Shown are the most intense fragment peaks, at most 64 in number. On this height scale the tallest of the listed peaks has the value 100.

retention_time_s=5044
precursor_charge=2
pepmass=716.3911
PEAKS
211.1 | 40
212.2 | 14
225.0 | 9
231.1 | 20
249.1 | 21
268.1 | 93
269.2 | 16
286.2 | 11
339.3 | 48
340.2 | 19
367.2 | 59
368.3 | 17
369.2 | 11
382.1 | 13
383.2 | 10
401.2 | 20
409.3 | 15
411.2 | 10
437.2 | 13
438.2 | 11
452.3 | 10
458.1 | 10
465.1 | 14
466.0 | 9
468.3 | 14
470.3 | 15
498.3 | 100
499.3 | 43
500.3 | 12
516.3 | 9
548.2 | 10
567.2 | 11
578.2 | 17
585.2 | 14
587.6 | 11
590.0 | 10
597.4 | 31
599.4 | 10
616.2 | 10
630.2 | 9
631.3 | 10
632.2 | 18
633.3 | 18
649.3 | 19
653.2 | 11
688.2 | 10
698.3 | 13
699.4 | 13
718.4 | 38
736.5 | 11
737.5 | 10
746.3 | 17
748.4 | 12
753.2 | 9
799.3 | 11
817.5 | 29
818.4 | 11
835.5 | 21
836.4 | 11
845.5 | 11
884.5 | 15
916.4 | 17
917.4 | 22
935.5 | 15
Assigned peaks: {"231.1": "y2+ +VL", "401.2": "y4+ +IG", "498.3": "y5+ +P", "597.4": "y6+ +V", "249.1": "b2+ +TM[+15.9949]", "465.1": "b4+ +TD", "578.2": "b5+ +L", "649.3": "b6+ +A", "631.3": "b6-H2O+", "916.4": "b9-H2O+", "437.2": "a4+", "499.3": "y5+ isotope"}
Assignment: TM[+15.9949]TDLASVVPIGVL - 99%
Elemental formula: C63H110N14O21S; Error: -1.0 ppm; Matched intensity: 27%; Cleavages seen: 8 of 13; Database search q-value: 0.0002; Precursor neutral mass: 1430.768 Da; Peptide ends: one end was not made by the enzyme; Order not shown by the fragments: T1-M2, T3-D4, S7-V8, I11-G12, V13-L14

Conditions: Sample origin: Arabidopsis thaliana. Immunoprecipitation of tagged DCS proteins, on-bead Lys-C/trypsin digestion, StageTip cleanup; Easy-nLC 1200 with a 35 cm C18 column, 75 min gradient; Orbitrap Eclipse DDA with HCD fragmentation and ion-trap MS2. Recorded for this sample: genotype: DCS6 overexpression (YFP tag); treatment: immunoprecipitation bait DCS6 (YFP tag). Digestion: trypsin. Fragmentation used: HCD. Expect fragment mass errors of up to 0.5 m/z.